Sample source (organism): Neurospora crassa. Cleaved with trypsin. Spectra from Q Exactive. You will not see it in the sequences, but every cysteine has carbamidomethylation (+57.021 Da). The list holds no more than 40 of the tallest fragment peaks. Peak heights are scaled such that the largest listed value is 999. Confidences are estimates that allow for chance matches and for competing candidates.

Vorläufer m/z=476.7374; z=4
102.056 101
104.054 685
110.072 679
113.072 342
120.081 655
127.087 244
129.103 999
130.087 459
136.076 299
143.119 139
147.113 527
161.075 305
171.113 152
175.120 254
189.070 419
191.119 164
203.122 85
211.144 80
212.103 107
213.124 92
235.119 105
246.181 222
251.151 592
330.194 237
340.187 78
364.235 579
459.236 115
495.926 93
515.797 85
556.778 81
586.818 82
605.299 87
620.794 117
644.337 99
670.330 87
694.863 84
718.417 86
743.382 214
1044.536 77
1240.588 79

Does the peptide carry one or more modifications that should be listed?
No modifications to list.

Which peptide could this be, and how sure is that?
MGMVPTDKEDRPATEVK
Chance of being right: 0.99

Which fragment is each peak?
  102.06 Imm-E
  104.05 Imm-M
  129.10 y(1)-H2O
  130.09 y(1)-NH3
  147.11 y(1)
  161.08 a(2)
  189.07 b(2)
  246.18 y(2)
  495.93 y(13) 3+
  586.82 y(10) 2+
  644.34 y(11) 2+
  694.86 y(12) 2+
  743.38 y(13) 2+
  1044.54 y(9)

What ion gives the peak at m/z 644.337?
Identity of m/z 644.337: y(11) 2+ - the last 11 residues (DKEDRPATEVK), charge 2+.

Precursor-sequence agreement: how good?
Error +1.3 ppm vs. calculated m/z 476.7368.

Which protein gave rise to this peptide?
Peptidyl-prolyl cis-trans isomerase-like 1 (ppi-1, Q7SF72), residues 133 to 149.

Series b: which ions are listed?
b2.